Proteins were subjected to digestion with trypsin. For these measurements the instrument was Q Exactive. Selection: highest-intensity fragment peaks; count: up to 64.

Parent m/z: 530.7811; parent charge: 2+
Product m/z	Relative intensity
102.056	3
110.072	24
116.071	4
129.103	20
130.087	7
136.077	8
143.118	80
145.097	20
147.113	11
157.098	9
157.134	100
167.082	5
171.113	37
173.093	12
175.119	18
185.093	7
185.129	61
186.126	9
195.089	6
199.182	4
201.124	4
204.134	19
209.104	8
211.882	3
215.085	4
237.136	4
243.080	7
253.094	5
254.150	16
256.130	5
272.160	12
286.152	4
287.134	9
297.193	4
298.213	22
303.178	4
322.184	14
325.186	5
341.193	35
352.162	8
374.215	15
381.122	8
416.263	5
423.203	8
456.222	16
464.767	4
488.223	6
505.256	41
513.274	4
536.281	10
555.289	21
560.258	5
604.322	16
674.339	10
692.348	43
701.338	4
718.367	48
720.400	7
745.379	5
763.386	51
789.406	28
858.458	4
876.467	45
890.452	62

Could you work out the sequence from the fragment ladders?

The precursor, m/z 530.7811 with charge state 2+, has neutral mass 1059.548 Da.

y series, C-terminal residue first, counted from water plus a proton (19.018):
y1 175.119: +156.101 = R
y2 303.178: +128.059 = Q
y3 374.215: +71.037 = A
y4 505.256: +131.041 = M
y5 604.322: +99.066 = V
y6 718.367: +114.045 = N
y7 789.406: +71.039 = A
y8 890.452: +101.046 = T
Difference between MH+ and the last y ion: 170.10 = a gap that fits A + V, or G + L/I (order open)

Beginning at a proton (1.007), read the b ions from the N-terminus:
b2 171.113: +170.106 = a gap that fits A + V, or G + L/I (order open)
b3 272.160: +101.047 = T

That gives (170.106 Da)TANVMAQR; these steps do not settle the rest.

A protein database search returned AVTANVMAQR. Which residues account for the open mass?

170.106 Da is AV, whose residues add up to 170.106.
Calculated mass 1059.550 Da; observed 1059.548 Da.

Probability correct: 99%
Annotation: 175.119 is y1 +R; 303.178 is y2 +Q; 374.215 is y3 +A; 505.256 is y4 +M; 604.322 is y5 +V; 718.367 is y6 +N; 789.406 is y7 +A; 890.452 is y8 +T; 171.113 is b2 +AV; 272.160 is b3 +T; 286.152 is y2-NH3; 701.338 is y6-NH3; 254.150 is b3-H2O; 325.186 is b4-H2O; 143.118 is a2; 287.134 is TAN internal